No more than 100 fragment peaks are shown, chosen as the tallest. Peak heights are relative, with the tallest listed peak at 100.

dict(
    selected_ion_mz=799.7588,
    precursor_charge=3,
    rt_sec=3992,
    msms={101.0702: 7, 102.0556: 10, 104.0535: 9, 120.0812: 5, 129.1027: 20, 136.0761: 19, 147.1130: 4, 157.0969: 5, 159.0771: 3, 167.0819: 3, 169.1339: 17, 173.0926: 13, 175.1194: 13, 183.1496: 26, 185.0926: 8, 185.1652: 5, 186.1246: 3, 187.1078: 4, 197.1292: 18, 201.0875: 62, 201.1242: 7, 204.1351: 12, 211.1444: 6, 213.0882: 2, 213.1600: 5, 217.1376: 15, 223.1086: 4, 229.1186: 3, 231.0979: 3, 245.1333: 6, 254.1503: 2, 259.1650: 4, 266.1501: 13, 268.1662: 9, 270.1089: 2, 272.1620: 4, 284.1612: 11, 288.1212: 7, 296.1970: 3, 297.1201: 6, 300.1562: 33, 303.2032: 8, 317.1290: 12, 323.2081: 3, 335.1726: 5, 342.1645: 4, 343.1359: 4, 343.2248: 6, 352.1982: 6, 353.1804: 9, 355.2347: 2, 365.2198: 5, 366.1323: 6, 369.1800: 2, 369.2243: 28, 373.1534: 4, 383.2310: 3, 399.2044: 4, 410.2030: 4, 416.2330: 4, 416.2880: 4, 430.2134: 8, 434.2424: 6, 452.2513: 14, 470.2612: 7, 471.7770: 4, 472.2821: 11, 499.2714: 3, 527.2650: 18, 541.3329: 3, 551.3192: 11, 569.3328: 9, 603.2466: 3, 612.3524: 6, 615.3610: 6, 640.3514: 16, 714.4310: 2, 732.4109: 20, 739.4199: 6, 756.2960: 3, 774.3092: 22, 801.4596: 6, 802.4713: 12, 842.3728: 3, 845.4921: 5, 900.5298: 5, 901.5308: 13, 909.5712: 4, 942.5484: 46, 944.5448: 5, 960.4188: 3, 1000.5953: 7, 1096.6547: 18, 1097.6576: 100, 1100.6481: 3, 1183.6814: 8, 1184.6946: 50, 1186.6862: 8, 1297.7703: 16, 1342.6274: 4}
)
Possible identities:
- VPSVSVPSGMTENGLPIGMQIVGK [0.99]
PTMs: none
Error: +4.3 ppm
Intensity explained: 34%
Peak identities: {"101.0702": "imm(Q)", "102.0556": "imm(E)", "104.0535": "imm(M)", "129.1027": "y1-H2O", "147.1130": "y1", "169.1339": "a2", "186.1246": "y2-H2O", "187.1078": "y2-NH3", "197.1292": "b2", "204.1351": "y2", "266.1501": "b3-H2O", "268.1662": "internal GLP", "284.1612": "b3", "303.2032": "y3", "317.1290": "internal GMQ", "355.2347": "a4", "365.2198": "b4-H2O", "373.1534": "internal PSGM", "383.2310": "b4", "399.2044": "internal PIGM", "416.2880": "y4", "430.2134": "internal IGMQ", "452.2513": "b5-H2O", "470.2612": "b5", "471.7770": "y9²⁺", "527.2650": "internal PIGMQ", "541.3329": "a6", "551.3192": "b6-H2O", "569.3328": "b6", "603.2466": "internal PSGMTE", "640.3514": "internal PIGMQI", "732.4109": "y7", "845.4921": "y8", "942.5484": "y9", "1342.6274": "b14"}

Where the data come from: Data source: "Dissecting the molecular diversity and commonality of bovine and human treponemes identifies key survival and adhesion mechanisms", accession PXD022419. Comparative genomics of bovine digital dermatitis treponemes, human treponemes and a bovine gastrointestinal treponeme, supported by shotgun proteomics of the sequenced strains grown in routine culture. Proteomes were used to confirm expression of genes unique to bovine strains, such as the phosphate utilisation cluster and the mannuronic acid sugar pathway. Protease for the digest: trypsin. Instrument | Q Exactive.